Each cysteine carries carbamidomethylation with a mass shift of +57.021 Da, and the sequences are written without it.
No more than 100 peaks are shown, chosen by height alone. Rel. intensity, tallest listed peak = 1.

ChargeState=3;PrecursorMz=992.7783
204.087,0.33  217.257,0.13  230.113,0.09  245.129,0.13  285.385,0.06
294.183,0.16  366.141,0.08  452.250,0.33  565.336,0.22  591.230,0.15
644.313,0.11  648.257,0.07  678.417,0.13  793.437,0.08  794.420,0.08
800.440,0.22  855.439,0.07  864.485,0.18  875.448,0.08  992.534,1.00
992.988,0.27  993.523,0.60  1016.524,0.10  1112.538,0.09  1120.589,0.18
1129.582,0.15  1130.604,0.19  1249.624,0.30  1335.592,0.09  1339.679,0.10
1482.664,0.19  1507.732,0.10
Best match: CDSCTFEVTVEAAEQEQQADILSAFK
How sure: probable
Lower-ranked matches: nothing close
Modified residues: only the fixed ones | Precursor error: -1.1 ppm | Explained intensity: 26% | Backbone bonds with an ion: 8 of 25 | Precursor neutral mass: 2975.313 Da
Labelled peaks: 294.183 y2, 452.250 y4, 565.336 y5, 678.417 y6, 793.437 y7, 864.485 y8, 1120.589 y10, 1249.624 y11

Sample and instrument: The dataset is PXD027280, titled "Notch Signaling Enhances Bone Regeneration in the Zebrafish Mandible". This sample is of Danio rerio origin. The enzyme used for digestion was trypsin. Recorded on Q Exactive HF. Fragment m/z values are singly charged equivalents where a charge could be assigned, and as recorded otherwise.